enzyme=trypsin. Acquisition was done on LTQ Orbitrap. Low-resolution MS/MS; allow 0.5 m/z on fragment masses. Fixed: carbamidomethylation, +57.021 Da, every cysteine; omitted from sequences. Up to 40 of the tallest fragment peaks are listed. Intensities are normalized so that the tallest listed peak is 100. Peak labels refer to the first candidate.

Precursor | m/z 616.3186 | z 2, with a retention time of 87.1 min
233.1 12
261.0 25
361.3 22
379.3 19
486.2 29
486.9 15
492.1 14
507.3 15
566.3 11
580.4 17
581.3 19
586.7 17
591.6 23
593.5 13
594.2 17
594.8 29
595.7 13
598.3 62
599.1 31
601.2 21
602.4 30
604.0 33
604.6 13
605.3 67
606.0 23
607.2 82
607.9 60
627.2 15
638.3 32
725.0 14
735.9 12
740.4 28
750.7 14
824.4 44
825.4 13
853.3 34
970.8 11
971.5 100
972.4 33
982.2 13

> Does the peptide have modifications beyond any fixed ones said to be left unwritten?
Yes. Present: a heavy SILAC label on K9.

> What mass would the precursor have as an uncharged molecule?
From (m/z − 1.00728) × 2 we get 1230.623 Da.

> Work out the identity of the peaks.
  379.3 y3
  507.3 y4
  638.3 y5
  824.4 y6
  971.5 y7
  486.2 y7++
  261.0 b2
  594.2 b4
  853.3 b6
  566.3 a4
  233.1 a2 or y2-NH3
  607.2 precursor-H2O++
  825.4 y6 iso1
  972.4 y7 iso1

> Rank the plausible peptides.
#1 LFFWMQEPK[+6.0201], 0.99

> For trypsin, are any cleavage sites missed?
None present.

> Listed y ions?
y3, y4, y5, y6 and y7.